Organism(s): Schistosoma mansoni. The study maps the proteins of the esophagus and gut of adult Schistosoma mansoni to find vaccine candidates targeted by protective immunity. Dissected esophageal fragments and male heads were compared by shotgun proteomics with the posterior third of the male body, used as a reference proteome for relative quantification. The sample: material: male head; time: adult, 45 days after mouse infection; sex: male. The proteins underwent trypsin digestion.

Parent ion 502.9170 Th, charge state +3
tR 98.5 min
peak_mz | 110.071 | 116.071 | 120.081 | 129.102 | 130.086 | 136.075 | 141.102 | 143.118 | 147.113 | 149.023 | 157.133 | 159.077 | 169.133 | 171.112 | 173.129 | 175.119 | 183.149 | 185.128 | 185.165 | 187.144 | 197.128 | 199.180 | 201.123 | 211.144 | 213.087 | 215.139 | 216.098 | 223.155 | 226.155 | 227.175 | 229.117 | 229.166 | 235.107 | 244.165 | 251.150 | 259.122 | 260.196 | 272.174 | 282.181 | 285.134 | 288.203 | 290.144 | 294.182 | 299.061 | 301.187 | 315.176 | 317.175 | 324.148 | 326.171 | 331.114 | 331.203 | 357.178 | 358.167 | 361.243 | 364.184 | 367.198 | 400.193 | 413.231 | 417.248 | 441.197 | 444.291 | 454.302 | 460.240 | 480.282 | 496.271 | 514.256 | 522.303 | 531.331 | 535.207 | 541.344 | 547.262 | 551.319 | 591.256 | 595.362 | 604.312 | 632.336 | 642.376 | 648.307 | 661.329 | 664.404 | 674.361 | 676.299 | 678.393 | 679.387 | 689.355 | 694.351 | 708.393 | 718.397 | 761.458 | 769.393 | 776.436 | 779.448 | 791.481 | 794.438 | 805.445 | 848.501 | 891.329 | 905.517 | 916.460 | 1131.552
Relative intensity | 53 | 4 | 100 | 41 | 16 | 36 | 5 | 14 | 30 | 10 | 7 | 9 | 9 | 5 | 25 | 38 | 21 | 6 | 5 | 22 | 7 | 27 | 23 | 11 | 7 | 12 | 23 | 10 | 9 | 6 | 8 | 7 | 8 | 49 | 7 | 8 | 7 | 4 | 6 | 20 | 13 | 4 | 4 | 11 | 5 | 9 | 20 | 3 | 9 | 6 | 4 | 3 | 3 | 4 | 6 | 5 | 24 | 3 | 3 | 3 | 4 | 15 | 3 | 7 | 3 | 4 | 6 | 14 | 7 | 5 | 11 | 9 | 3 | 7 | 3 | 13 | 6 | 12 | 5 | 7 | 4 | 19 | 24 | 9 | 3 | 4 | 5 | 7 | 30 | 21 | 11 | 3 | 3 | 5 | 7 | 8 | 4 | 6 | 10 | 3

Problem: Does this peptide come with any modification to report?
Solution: The answer is no.

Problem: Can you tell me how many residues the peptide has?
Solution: It has 12 residues.

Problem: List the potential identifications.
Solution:
1. FDLSQFHESQLR, probability 99%

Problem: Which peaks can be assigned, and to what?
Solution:
  110.07 immonium H
  120.08 immonium F
  175.12 y1
  235.11 a2
  288.20 y2
  632.34 y5
  769.39 y6
  916.46 y7
  1131.55 y9

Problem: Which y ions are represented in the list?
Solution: y1, y2, y5, y6, y7 and y9.

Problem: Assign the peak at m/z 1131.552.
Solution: It is y9 at m/z 1131.552: the last 9 residues (SQFHESQLR), charge 1+.